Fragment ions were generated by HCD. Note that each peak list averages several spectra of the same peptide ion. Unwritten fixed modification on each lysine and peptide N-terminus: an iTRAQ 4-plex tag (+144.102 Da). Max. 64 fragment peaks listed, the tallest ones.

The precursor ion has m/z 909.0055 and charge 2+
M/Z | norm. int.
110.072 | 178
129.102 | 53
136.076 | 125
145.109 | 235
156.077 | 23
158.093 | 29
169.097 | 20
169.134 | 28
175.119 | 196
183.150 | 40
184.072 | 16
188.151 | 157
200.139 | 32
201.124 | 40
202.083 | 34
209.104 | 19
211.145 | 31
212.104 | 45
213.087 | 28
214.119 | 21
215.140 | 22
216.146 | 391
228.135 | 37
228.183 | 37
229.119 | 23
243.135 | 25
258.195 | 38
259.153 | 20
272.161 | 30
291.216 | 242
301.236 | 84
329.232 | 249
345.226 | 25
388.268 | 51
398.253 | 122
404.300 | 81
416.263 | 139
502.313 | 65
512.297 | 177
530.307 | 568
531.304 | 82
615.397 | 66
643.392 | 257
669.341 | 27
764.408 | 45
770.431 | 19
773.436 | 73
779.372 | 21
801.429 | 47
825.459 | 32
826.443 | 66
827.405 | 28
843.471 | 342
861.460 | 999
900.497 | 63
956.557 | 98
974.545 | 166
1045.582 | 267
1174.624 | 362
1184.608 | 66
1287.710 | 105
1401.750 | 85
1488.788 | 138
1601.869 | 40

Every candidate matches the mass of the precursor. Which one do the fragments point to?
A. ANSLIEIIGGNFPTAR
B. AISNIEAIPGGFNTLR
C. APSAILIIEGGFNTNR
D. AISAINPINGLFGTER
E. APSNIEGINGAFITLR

Choose B, AISNIEAIPGGFNTLR. Matched fragment ions of the b and y series: 9 for A, 17 for B, 4 for C, 8 for D and 5 for E.

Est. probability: 0.99
What each peak is: 145.109 cleaved tag | 158.093 y1-NH3+ | 175.119 y1+ | 183.150 IP-CO internal | 184.072 SN-H2O internal | 188.151 a1+ | 200.139 NI-CO internal | 201.124 IS internal | 202.083 SN internal | 211.145 IP internal | 212.104 PGG internal | 215.140 TL internal | 216.146 b1+ | 228.135 NI internal | 243.135 IE internal | 301.236 a2+ | 329.232 b2+ | 388.268 a3+ | 398.253 b3-H2O+ | 416.263 b3+ | 502.313 a4+ | 512.297 b4-H2O+ | 530.307 b4+ | 531.304 b4+ M+1 | 615.397 a5+ | 643.392 b5+ | 764.408 y7+ | 825.459 b7-H2O+ | 826.443 b7-NH3+ | 843.471 b7+ | 861.460 y8+ | 900.497 p-NH3++ | 956.557 b8+ | 974.545 y9+ | 1045.582 y10+ | 1174.624 y11+ | 1287.710 y12+ | 1401.750 y13+ | 1488.788 y14+ | 1601.869 y15+